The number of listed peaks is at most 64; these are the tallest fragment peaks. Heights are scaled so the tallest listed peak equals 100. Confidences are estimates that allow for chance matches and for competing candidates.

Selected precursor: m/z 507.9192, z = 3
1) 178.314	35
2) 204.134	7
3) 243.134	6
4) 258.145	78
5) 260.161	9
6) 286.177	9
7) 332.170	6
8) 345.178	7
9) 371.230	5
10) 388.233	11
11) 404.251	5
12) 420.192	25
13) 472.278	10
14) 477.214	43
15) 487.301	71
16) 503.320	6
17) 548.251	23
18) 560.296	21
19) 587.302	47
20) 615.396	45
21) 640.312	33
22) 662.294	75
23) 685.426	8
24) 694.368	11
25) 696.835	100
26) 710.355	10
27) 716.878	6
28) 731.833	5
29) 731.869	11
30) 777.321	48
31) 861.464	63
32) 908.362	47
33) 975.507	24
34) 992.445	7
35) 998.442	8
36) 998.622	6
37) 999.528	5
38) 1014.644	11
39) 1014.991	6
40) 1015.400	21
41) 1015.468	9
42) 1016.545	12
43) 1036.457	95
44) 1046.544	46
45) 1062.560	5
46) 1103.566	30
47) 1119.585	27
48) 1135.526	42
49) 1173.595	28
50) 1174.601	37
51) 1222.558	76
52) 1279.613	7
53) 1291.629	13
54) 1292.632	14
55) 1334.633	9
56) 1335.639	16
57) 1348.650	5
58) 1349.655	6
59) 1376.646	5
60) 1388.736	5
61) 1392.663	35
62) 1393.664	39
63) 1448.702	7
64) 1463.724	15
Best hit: LEC[Carbamidomethyl]GANDMKVSLGK (confidence 99%)
Mods: carbamidomethylation on C3 | Precursor mass error: +2.0 ppm | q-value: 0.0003 | Protein: Uromodulin (UMOD, P07911) | Position in protein: 333-346 | Observed mass: 1520.736 Da
Fragment annotation:
| m/z | ion |
|---|---|
| 204.134 | y2 |
| 243.134 | b2 |
| 258.145 | int. SLG |
| 260.161 | c2 |
| 388.233 | z4 |
| 404.251 | y4 |
| 420.192 | c3 |
| 477.214 | c4 |
| 487.301 | z5 |
| 503.320 | y5 |
| 548.251 | c5 |
| 560.296 | y11 2+ |
| 615.396 | z6 |
| 640.312 | y12 2+ |
| 662.294 | c6 |
| 696.835 | c13 2+ |
| 777.321 | c7 |
| 861.464 | z8 |
| 908.362 | c8 |
| 975.507 | z9 |
| 1036.457 | c9 |
| 1046.544 | z10 |
| 1062.560 | y10 |
| 1103.566 | z11 |
| 1119.585 | y11 |
| 1135.526 | c10 |
| 1222.558 | c11 |
| 1279.613 | y12 |
| 1334.633 | c12-H |
| 1335.639 | c12 |
| 1392.663 | c13 |
| 1393.664 | c13 isotope |

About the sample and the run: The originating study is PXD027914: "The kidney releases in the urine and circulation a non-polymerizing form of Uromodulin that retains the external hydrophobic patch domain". Derived from Homo sapiens. Recorded for this sample: method: Orbitrap Fusion Lumos, trypsin digest, EThcD. Digestion was done with trypsin. How were the ions fragmented? By EThcD.